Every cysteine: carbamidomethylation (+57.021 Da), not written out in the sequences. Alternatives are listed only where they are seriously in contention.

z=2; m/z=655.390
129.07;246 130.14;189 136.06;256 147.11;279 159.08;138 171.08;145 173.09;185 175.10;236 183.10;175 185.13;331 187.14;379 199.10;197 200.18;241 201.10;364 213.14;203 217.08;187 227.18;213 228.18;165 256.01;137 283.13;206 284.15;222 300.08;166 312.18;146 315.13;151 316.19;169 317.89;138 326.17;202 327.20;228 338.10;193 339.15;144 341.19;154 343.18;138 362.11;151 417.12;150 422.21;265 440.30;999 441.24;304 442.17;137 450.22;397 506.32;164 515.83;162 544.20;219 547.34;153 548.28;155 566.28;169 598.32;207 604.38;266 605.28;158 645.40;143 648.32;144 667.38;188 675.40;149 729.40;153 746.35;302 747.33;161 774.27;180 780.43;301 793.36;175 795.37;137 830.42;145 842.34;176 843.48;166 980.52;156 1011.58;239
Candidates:
* LSETVINLPPVK, 0.99
Calculated mass: 1308.7653 Da; From protein: Proton-translocating NADH-quinone oxidoreductase, chain M (Tery_0349, Q119K4); Location: 435-446; Protein's organism: Trichodesmium erythraeum; Neutral mass: 1308.765 Da
Explained peaks:
129.07;246[y1-H2O] 130.14;189[?] 136.06;256[?] 147.11;279[y1] 159.08;138[?] 171.08;145[?] 173.09;185[a2] 175.10;236[?] 183.10;175[b2-H2O] 185.13;331[?] 187.14;379[?] 199.10;197[?] 200.18;241[?] 201.10;364[b2] 213.14;203[?] 217.08;187[?] 227.18;213[?] 228.18;165[?] 256.01;137[?] 283.13;206[?] 284.15;222[?] 300.08;166[?] 312.18;146[b3-H2O] 315.13;151[?] 316.19;169[?] 317.89;138[?] 326.17;202[y3-NH3] 327.20;228[?] 338.10;193[?] 339.15;144[?] 341.19;154[?] 343.18;138[y3] 362.11;151[?] 417.12;150[?] 422.21;265[y4-H2O] 440.30;999[y4] 441.24;304[y4 isotope] 442.17;137[?] 450.22;397[?] 506.32;164[?] 515.83;162[?] 544.20;219[?] 547.34;153[?] 548.28;155[?] 566.28;169[?] 598.32;207[?] 604.38;266[?] 605.28;158[?] 645.40;143[?] 648.32;144[?] 667.38;188[y6] 675.40;149[?] 729.40;153[?] 746.35;302[?] 747.33;161[?] 774.27;180[?] 780.43;301[y7] 793.36;175[?] 795.37;137[?] 830.42;145[?] 842.34;176[?] 843.48;166[?] 980.52;156[y9] 1011.58;239[?]

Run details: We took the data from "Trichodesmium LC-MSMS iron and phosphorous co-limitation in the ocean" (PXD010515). The sample under study is from Trichodesmium erythraeum IMS101. Sample details: strain: IMS101. Enzyme: trypsin. The data come from Orbitrap Fusion. Fragment m/z values are accurate only to about 0.5.